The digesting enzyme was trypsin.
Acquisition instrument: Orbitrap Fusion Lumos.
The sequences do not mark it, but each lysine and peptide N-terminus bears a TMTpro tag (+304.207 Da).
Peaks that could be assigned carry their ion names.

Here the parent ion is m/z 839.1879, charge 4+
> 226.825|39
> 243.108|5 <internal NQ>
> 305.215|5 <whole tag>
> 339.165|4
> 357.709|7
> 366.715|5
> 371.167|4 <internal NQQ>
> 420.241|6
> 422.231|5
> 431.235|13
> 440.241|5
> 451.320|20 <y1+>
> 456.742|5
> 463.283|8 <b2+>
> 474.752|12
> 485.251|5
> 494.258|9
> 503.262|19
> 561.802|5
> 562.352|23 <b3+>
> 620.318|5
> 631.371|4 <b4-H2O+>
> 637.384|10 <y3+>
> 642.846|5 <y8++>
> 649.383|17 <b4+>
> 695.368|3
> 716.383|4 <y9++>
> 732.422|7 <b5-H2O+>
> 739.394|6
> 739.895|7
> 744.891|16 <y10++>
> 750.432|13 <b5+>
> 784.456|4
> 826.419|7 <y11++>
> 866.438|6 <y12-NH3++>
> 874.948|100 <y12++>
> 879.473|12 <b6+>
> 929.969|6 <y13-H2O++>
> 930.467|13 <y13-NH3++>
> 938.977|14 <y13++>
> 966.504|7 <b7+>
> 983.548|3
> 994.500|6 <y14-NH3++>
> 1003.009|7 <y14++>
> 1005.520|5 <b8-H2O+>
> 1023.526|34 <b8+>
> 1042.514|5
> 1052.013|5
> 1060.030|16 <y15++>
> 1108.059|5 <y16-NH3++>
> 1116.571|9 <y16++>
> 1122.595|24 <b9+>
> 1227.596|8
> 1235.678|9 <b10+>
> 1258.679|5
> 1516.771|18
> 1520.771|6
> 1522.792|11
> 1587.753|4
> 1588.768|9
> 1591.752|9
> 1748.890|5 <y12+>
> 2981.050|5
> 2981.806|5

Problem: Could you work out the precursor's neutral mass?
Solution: The value is 3352.722 Da, the product of (m/z − 1.00728) and 4.

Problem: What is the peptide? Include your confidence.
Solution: {"GTVSTESGVLNQQPYGFNTRFEGEK": "confident"}
Looks chimeric with: DAGFQAFADK, 2+, precursor 839.46. Ions: 695.368 b4+, 784.456 y4+, 983.548 y6+, 1227.596 b9+, 1258.679 y9+